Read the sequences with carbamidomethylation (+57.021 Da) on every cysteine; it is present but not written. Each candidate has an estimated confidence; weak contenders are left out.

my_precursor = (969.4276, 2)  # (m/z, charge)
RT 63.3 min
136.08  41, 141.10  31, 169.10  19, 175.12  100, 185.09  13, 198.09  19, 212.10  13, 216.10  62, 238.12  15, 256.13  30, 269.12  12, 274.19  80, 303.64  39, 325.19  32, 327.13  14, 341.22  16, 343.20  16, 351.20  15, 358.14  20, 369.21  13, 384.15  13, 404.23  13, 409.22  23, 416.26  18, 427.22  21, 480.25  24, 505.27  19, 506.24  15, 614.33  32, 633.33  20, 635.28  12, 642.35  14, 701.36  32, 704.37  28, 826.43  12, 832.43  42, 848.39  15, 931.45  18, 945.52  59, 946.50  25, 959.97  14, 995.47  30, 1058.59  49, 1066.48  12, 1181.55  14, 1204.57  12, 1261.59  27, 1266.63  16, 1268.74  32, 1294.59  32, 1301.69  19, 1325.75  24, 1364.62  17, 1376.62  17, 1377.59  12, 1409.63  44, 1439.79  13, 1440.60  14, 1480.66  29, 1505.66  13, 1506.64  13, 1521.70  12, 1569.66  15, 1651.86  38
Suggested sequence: APSLEDGSDAFM(ox)SPQDVR (99%)
Mods: oxidation on M12 | Formula: C80H124N22O32S | Calculated mass: 1936.8473 Da | Share of listed intensity explained: 27% | Bond coverage: 9 of 17 | Protein match: Large neutral amino acids transporter small subunit 3 (SLC43A1, O75387) | Position in protein: 265-282 | Observed mass: 1936.841 Da
Annotation:
136.08  41 (unknown), 141.10  31 (a2), 169.10  19 (b2), 175.12  100 (y1), 185.09  13 (unknown), 198.09  19 (unknown), 212.10  13 (unknown), 216.10  62 (unknown), 238.12  15 (b3-H2O), 256.13  30 (b3), 269.12  12 (unknown), 274.19  80 (y2), 303.64  39 (unknown), 325.19  32 (unknown), 327.13  14 (unknown), 341.22  16 (a4), 343.20  16 (unknown), 351.20  15 (b4-H2O), 358.14  20 (unknown), 369.21  13 (b4), 384.15  13 (unknown), 404.23  13 (unknown), 409.22  23 (unknown), 416.26  18 (unknown), 427.22  21 (internal PSLE), 480.25  24 (unknown), 505.27  19 (unknown), 506.24  15 (unknown), 614.33  32 (unknown), 633.33  20 (unknown), 635.28  12 (unknown), 642.35  14 (unknown), 701.36  32 (y6), 704.37  28 (unknown), 826.43  12 (unknown), 832.43  42 (unknown), 848.39  15 (y7), 931.45  18 (unknown), 945.52  59 (unknown), 946.50  25 (unknown), 959.97  14 (unknown), 995.47  30 (y8), 1058.59  49 (unknown), 1066.48  12 (unknown), 1181.55  14 (unknown), 1204.57  12 (unknown), 1261.59  27 (unknown), 1266.63  16 (unknown), 1268.74  32 (unknown), 1294.59  32 (unknown), 1301.69  19 (unknown), 1325.75  24 (unknown), 1364.62  17 (unknown), 1376.62  17 (unknown), 1377.59  12 (unknown), 1409.63  44 (unknown), 1439.79  13 (unknown), 1440.60  14 (y13), 1480.66  29 (unknown), 1505.66  13 (unknown), 1506.64  13 (unknown), 1521.70  12 (unknown), 1569.66  15 (unknown), 1651.86  38 (unknown)

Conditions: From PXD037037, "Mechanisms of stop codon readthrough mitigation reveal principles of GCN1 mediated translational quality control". Species listed for the study: Caenorhabditis elegans and Homo sapiens. The protease here was trypsin. Instrument: Q Exactive HF (fragmentation by HCD).